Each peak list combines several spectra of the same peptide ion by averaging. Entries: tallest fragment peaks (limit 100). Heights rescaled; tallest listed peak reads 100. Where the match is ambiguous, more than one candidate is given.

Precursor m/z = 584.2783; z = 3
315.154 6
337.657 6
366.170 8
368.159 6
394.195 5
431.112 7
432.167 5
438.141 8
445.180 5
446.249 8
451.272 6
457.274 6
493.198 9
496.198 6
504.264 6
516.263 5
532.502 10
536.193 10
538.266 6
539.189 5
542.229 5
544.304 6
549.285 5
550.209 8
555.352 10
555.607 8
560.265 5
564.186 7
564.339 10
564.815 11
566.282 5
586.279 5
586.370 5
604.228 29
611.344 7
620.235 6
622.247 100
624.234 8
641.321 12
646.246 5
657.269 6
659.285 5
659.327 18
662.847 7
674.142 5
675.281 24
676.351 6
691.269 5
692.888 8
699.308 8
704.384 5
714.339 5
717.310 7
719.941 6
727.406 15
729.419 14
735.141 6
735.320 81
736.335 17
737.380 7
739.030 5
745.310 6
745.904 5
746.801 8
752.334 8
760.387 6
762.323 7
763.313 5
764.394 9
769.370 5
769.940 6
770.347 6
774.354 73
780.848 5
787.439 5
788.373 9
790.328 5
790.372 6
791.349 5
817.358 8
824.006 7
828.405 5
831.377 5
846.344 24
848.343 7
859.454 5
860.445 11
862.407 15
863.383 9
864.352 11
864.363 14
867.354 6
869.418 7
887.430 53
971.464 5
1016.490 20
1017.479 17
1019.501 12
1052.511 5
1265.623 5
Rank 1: VPFLSDDLEIEC(cam)EGK, probability 0.50; VPFISDDLEIEC(cam)EGK, probability 0.50
Fragment matches for the leading candidate: y6++ at 368.16 | b4 at 457.27 | y4 at 493.20 | b5 at 544.30 | int. PFLSD at 560.27 | y5-H2O at 604.23 | y5 at 622.25 | b6-H2O at 641.32 | b6 at 659.33 | int. PFLSDD at 675.28 | y6-H2O at 717.31 | y6 at 735.32 | y6 M+1 at 736.34 | b7 at 774.35 | y14-H2O++ at 817.36 | y7-H2O at 846.34 | y7 at 864.36 | b8-H2O at 869.42 | b8 at 887.43 | b9 at 1016.49 | b9 M+1 at 1017.48

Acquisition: The sample material stems from Zea mays. Frag. method: CID.